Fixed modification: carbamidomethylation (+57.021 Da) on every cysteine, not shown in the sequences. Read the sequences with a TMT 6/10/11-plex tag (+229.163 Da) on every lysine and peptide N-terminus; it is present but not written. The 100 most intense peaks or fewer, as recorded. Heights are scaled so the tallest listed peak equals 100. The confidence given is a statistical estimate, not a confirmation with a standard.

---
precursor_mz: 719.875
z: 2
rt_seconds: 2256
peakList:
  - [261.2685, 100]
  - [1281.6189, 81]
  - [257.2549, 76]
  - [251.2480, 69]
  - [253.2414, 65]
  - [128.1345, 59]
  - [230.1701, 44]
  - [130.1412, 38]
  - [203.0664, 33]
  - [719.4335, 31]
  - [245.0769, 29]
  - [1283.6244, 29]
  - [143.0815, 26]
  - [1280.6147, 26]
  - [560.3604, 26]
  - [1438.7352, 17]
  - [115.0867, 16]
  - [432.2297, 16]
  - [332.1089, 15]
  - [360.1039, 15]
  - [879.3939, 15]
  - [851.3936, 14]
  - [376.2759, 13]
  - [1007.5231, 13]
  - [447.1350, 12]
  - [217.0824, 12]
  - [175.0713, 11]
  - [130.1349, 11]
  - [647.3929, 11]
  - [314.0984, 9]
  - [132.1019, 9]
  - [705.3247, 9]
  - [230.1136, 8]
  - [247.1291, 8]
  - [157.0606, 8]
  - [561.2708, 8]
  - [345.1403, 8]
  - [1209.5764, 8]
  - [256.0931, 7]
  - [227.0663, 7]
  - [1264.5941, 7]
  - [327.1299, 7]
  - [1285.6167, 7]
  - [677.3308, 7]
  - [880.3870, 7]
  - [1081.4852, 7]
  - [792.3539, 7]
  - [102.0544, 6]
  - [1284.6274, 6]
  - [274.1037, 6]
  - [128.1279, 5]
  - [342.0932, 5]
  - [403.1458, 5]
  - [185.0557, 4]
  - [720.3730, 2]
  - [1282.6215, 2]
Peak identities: 102.0544 -> imm(E); 128.1279 -> reporter; 128.1345 -> reporter; 130.1349 -> reporter; 130.1412 -> reporter; 230.1701 -> tag ion; 376.2759 -> y1+; 432.2297 -> b2+; 560.3604 -> y3+; 561.2708 -> b3+; 647.3929 -> y4+; 677.3308 -> a5+; 705.3247 -> b5+; 792.3539 -> b6+; 851.3936 -> a7+; 879.3939 -> b7+; 1007.5231 -> y8+; 1438.7352 -> precursor+
Best hit: SDEGSSSPSK 90%
PTMs: only the fixed ones; Formula: C53[13C]8H101N13[15N]2O24; Monoisotopic mass: 1437.7353 Da; Intensity explained: 29%; Protein match: Lethal(2) giant larvae protein (MGAL_10B072131, A0A8B6C4P6); Precursor neutral mass: 1437.735 Da; Stretches of unproven order: S1-D2, G4-S5, P8-S9

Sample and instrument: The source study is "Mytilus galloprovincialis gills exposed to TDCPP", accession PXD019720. The sample derives from Mytilus galloprovincialis. Sample details: run type: fraction series; material: gills; mixed conditions: control, solvent control (acetone) and TDCPP 10 µg/L at 7 and 28 days; extract: high pH reversed-phase peptide fraction; fraction: fraction 1. Cleaved with trypsin. Mass spectrometer used: LTQ Orbitrap Elite.